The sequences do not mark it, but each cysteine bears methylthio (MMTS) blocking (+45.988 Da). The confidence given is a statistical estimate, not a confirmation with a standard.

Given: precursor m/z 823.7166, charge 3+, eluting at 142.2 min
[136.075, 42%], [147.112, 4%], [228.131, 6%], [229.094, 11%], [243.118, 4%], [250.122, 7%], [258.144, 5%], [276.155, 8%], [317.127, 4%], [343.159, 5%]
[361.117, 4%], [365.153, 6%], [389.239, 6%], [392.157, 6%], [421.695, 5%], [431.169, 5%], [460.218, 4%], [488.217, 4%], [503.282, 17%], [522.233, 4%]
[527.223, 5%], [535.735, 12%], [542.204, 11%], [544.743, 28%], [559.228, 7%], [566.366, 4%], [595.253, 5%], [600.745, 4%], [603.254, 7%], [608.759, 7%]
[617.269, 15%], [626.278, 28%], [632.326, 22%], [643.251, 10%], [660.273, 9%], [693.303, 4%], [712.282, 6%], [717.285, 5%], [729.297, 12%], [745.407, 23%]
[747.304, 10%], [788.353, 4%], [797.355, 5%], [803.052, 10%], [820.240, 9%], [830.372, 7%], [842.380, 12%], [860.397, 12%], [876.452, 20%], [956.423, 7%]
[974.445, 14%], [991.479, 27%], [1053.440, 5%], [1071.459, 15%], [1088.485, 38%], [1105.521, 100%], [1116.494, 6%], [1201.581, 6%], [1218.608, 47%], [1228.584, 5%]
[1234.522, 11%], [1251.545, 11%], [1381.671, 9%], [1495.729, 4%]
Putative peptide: QGMNQTSINNYINDMLENIEK (confident, 99%)
Molecular formula: C102H165N29O38S2
Mass error: -1.3 ppm
Explained intensity: 76%
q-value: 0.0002
Order not fixed by the main ion series: Q1-M3
Interpreted peaks:
y1 147.112
y2 276.155
y3 389.239
y4 503.282
y5 632.326
y6 745.407
y7 876.452
y8 991.479
y9 1105.521
y10 1218.608
y11 1381.671
y12 1495.729
b3 317.127
b4 431.169
b5 559.228
b6 660.273
b7 747.304
b8 860.397
b9 974.445
b10 1088.485
b11 1251.545
y2-H2O 258.144
y9-NH3 2+ 544.743
y10-NH3 1201.581
b5-NH3 542.204
b6-NH3 643.251
b7-H2O 729.297
b8-H2O 842.380
b9-H2O 956.423
b10-NH3 1071.459
b11-NH3 1234.522
internal NN 229.094
internal IND 343.159
internal NDM 361.117
internal NNY 392.157
internal MLEN 488.217
immonium Y 136.075

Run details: Organism(s): Paramecium triaurelia. Experimental condition: strain: 51; material: whole cells; time: about 1.5 h before onset of autogamy; extract: anti-FLAG immunoprecipitation. The digesting enzyme was trypsin. Which instrument? LTQ Orbitrap Elite.